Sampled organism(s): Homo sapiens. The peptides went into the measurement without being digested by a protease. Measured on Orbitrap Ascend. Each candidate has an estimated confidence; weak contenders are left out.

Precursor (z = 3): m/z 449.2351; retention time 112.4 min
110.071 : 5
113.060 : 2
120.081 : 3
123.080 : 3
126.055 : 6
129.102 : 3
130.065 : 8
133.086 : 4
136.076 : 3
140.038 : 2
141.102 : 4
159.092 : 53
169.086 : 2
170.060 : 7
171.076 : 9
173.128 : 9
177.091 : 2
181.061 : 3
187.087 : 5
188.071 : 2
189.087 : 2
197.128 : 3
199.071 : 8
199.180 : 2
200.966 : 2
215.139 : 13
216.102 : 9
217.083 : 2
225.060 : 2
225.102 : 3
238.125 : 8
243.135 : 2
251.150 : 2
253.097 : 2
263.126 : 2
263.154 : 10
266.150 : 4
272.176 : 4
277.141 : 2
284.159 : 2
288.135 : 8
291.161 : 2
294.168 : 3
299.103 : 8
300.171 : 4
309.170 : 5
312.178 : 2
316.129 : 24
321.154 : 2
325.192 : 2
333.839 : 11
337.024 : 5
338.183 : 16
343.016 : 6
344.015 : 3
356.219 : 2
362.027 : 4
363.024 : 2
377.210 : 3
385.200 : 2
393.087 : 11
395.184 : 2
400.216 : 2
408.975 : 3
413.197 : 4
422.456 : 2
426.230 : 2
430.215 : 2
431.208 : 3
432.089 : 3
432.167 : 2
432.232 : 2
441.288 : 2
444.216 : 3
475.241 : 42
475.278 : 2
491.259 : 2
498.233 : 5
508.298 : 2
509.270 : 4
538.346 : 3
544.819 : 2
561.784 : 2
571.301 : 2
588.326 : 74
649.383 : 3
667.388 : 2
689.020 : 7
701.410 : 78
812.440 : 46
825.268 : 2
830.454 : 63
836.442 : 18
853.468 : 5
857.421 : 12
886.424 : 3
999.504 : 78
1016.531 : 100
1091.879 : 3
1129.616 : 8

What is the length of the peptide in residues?
Length: 10 residues.

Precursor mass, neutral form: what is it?
Applying (m/z − 1.00728) × 3 yields 1344.683 Da.

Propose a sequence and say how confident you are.
ESIWEILHRY
Posterior probability: 99%

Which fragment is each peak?
110.071	imm. H
136.076	imm. Y
159.092	imm. W
189.087	a2
199.071	b2-18
215.139	int EI-28
217.083	b2
238.125	y3^2
243.135	int EI
251.150	int LH
272.176	int IW-28
288.135	int WE-28
294.168	int HR
300.171	int IW
316.129	int WE
321.154	y2-17
338.183	y2
356.219	int EIL
377.210	y8^3
475.241	y3
498.233	b4-18
571.301	y4-17
588.326	y4
701.410	y5
812.440	y6-18
830.454	y6
999.504	y7-17
1016.531	y7
1129.616	y8